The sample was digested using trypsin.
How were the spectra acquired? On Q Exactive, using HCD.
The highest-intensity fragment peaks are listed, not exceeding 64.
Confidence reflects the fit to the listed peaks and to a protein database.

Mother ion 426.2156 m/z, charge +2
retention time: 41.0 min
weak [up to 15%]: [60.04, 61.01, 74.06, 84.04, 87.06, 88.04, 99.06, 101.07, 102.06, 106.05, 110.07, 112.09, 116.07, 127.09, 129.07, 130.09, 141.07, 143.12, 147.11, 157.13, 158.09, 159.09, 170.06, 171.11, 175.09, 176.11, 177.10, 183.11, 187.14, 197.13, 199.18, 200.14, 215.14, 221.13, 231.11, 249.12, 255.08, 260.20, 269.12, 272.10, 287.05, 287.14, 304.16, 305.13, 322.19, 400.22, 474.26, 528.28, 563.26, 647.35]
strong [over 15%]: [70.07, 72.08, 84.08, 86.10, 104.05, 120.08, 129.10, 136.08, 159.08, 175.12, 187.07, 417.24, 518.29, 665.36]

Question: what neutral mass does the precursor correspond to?
M = (m/z − 1.00728) × 2 = 850.417 Da.

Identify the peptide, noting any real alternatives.
DAFTIER (98%)

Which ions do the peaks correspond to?
74.06 (Imm-T); 84.04 (Imm-E-H2O); 86.10 (Imm-L/I); 88.04 (a1+); 102.06 (Imm-E); 112.09 (Imm-R-NH3); 120.08 (Imm-F); 158.09 (y1-NH3+); 159.08 (a2+); 175.12 (y1+); 187.07 (b2+); 187.14 (internal TI-CO); 197.13 (internal TI-H2O); 215.14 (internal TI); 221.13 (internal FT-CO); 231.11 (internal FT-H2O); 249.12 (internal FT); 287.14 (y2-NH3+); 304.16 (y2+); 400.22 (y3-NH3+); 417.24 (y3+); 518.29 (y4+); 647.35 (y5-H2O+); 665.36 (y5+)

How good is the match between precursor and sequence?
A theoretical m/z of 426.2165 puts the error at -2.2 ppm.